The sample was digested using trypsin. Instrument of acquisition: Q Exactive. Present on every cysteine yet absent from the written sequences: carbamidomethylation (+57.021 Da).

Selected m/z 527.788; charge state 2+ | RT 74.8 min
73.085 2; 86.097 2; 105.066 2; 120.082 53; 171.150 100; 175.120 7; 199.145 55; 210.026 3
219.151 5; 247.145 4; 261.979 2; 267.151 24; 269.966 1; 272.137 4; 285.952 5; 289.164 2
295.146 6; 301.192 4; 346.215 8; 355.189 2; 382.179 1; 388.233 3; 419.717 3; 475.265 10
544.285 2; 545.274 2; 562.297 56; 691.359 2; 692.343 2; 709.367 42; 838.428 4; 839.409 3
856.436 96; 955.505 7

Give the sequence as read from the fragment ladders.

Neutral mass 1053.561 Da (precursor m/z 527.788, 2+).

We read the y series from the C-terminus, starting from water plus a proton (19.018):
y1 175.120: +156.102 = R
y2 289.164: +114.044 = N
y3 388.233: +99.069 = V
y4 475.265: +87.032 = S
y5 562.297: +87.032 = S
y6 709.367: +147.070 = F
y7 856.436: +147.069 = F
y8 955.505: +99.069 = V
Last y ion to whole peptide (MH+): 99.06 = V

b ladder, starting at 1.007 for a proton, read from the N-terminus:
b2 199.145: +198.138 = perhaps V + V
b3 346.215: +147.070 = F

The peptide matched here is VVFFSSVNR; its mass is calculated as 1053.561 Da.

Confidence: 99%
Annotated peaks: 120.08 -> imm. F, 171.15 -> a_2, 175.12 -> y_1, 199.15 -> b_2, 219.15 -> VF-CO internal, 247.15 -> VF internal, 267.15 -> FF-CO internal, 272.14 -> y_2-NH3, 289.16 -> y_2, 295.15 -> FF internal, 346.22 -> b_3, 355.19 -> y_6²⁺, 382.18 -> FFS internal, 388.23 -> y_3, 419.72 -> y_7-H2O²⁺, 475.27 -> y_4, 544.29 -> y_5-H2O, 545.27 -> y_5-NH3, 562.30 -> y_5, 691.36 -> y_6-H2O, 692.34 -> y_6-NH3, 709.37 -> y_6, 838.43 -> y_7-H2O, 839.41 -> y_7-NH3, 856.44 -> y_7, 955.51 -> y_8